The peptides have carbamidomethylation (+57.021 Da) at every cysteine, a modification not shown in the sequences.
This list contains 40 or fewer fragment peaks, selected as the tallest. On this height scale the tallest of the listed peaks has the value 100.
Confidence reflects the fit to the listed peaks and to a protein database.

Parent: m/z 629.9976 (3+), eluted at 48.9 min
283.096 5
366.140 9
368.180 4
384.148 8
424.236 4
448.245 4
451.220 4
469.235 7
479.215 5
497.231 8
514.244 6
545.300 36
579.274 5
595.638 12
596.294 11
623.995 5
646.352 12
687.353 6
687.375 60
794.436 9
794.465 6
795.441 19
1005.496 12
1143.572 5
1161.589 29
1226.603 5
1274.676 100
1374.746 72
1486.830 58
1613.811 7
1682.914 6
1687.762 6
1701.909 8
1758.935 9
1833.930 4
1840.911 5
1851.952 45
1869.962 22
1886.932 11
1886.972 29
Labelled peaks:
  283.096 b_3-H2O
  384.148 b_4-H2O
  448.245 y_4
  497.231 b_5-H2O
  545.300 y_5
  596.294 b_6-H2O
  623.995 parent-H2O³⁺
  646.352 y_6
  687.375 y_12²⁺
  794.436 y_14²⁺
  1005.496 y_9
  1143.572 y_10-H2O
  1161.589 y_10
  1274.676 y_11
  1486.830 y_13
  1701.909 y_15
  1758.935 y_16
Proposed sequence: EGNTLVLRPDFTPSVSR, probability 99%
Formula: C82H134N24O27 | Monoisotopic mass: 1886.9850 Da | Precursor mass error: -7.4 ppm

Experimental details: Digest: trypsin.